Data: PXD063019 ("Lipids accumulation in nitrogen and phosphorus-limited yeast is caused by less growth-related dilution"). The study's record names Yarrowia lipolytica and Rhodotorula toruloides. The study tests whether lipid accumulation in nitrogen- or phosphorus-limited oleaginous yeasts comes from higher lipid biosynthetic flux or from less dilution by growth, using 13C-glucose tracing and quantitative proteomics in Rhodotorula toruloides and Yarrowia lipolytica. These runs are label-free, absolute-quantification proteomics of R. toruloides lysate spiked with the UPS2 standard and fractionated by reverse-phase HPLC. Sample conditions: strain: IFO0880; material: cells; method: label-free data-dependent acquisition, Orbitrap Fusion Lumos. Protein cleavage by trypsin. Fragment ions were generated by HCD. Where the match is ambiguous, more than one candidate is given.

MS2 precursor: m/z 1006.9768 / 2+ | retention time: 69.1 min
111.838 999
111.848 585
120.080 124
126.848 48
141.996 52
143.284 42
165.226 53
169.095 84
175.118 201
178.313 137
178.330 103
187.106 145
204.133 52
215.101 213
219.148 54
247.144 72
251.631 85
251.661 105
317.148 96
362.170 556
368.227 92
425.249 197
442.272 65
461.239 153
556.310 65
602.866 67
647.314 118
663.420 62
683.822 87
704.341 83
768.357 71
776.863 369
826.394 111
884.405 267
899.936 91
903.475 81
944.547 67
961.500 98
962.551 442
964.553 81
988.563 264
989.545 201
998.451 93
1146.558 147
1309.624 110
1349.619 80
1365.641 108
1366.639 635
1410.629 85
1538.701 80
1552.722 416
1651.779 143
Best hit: DVFVWGYNEHYQLGTGK
Reliability: confident, 99%
Modified residues: none
Molecular formula: C94H129N23O27
Mass error: -1.9 ppm
Share of listed intensity explained: 46%
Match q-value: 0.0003
Assigned peaks: 120.080: imm F, 187.106: a2+, 204.133: y2+, 215.101: b2+, 219.148: internal-VF-CO, 247.144: internal-VF, 362.170: b3+, 461.239: b4+, 647.314: b5+, 683.822: y12++, 704.341: b6+, 768.357: y13-NH3++, 776.863: y13++, 826.394: b13++, 899.936: y15++, 903.475: y8+, 998.451: parent-NH3++, 1146.558: y10+, 1309.624: y11+, 1349.619: y12-NH3+, 1366.639: y12+, 1410.629: b11+, 1552.722: y13+, 1651.779: b13+